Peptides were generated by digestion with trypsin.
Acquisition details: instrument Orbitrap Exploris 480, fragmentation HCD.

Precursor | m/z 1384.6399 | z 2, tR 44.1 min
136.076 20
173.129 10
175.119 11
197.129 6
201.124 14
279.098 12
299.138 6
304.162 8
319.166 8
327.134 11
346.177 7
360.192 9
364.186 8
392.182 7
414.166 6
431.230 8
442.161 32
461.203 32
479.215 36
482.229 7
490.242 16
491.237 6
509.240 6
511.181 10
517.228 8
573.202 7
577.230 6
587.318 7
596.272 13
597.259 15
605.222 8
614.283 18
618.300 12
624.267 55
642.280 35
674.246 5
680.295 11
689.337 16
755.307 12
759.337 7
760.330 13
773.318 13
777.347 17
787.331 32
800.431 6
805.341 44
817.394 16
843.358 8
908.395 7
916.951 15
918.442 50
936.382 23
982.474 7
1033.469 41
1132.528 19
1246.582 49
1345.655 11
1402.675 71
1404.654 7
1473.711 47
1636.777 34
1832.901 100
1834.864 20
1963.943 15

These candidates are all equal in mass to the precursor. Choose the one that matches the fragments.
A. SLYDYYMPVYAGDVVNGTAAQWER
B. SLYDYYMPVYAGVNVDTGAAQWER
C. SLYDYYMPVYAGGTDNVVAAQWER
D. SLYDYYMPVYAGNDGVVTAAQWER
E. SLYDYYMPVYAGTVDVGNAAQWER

B

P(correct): 99%
Annotation: 175.12 is y(1) +R | 304.16 is y(2) +E | 490.24 is y(3) +W | 618.30 is y(4) +Q | 689.34 is y(5) +A | 817.39 is y(7) +GA | 918.44 is y(8) +T | 1033.47 is y(9) +D | 1246.58 is y(11) +NV | 1345.66 is y(12) +V | 1402.68 is y(13) +G | 1473.71 is y(14) +A | 1636.78 is y(15) +Y | 1832.90 is y(17) +PV | 916.95 is y(17)^2+ | 1963.94 is y(18) +M | 982.47 is y(18)^2+ | 201.12 is b(2) +SL | 364.19 is b(3) +Y | 479.22 is b(4) +D | 642.28 is b(5) +Y | 805.34 is b(6) +Y | 936.38 is b(7) +M | 346.18 is b(3)-H2O | 461.20 is b(4)-H2O | 624.27 is b(5)-H2O | 787.33 is b(6)-H2O | 173.13 is a(2) | 614.28 is a(5) | 777.35 is a(6) | 197.13 is int. PV | 279.10 is int. YD | 299.14 is int. YY-CO | 327.13 is int. YY | 360.19 is int. PVY | 392.18 is int. LYD | 431.23 is int. PVYA | 442.16 is int. YDY | 573.20 is int. DYYM | 587.32 is int. PVYAGV | 605.22 is int. YDYY | 136.08 is Imm-Y